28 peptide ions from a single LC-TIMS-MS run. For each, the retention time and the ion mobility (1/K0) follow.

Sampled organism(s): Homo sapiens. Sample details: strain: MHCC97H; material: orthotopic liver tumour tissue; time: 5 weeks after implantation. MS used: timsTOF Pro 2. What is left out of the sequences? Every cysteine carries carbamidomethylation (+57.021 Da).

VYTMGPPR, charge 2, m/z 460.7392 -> 1/K0 0.812, RT 18.9 min
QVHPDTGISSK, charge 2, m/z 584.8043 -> 1/K0 0.909, RT 9.1 min
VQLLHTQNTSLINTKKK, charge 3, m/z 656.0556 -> 1/K0 0.949, RT 20.2 min
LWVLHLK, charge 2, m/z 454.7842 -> 1/K0 0.834, RT 39.5 min
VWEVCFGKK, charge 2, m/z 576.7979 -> 1/K0 0.909, RT 31.1 min
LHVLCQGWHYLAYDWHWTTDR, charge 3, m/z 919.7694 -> 1/K0 1.111, RT 48.8 min
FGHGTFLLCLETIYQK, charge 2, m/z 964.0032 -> 1/K0 1.194, RT 52.3 min
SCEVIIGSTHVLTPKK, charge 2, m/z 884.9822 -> 1/K0 1.174, RT 27.1 min
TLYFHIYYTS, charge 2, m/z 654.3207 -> 1/K0 0.957, RT 46.5 min
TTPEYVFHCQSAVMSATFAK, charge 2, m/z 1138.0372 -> 1/K0 1.274, RT 40.8 min
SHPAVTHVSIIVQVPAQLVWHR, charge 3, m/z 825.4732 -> 1/K0 1.084, RT 46.8 min
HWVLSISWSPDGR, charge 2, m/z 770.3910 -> 1/K0 0.998, RT 48.6 min
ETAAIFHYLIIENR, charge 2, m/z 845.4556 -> 1/K0 1.104, RT 50.1 min
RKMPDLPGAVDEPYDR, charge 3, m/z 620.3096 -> 1/K0 0.836, RT 28.3 min
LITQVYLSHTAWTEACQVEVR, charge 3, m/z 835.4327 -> 1/K0 0.975, RT 46.1 min
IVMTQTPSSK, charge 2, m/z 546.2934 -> 1/K0 0.877, RT 14.0 min
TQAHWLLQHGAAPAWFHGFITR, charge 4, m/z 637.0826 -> 1/K0 0.936, RT 47.1 min
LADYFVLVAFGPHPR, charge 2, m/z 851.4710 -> 1/K0 1.175, RT 55.1 min
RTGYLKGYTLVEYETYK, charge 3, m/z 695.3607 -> 1/K0 0.906, RT 32.6 min
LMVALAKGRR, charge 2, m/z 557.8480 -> 1/K0 0.928, RT 17.0 min
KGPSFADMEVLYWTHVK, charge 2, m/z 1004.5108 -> 1/K0 1.245, RT 49.6 min
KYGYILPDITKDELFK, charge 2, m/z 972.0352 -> 1/K0 1.172, RT 47.2 min
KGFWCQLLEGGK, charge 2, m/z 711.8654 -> 1/K0 1.011, RT 44.5 min
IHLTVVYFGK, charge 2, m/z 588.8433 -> 1/K0 0.916, RT 39.1 min
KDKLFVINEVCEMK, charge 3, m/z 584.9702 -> 1/K0 0.818, RT 36.9 min
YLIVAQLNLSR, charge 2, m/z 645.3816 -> 1/K0 0.958, RT 47.7 min
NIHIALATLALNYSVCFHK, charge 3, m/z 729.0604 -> 1/K0 0.979, RT 52.1 min
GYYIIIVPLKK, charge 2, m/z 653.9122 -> 1/K0 1.008, RT 45.6 min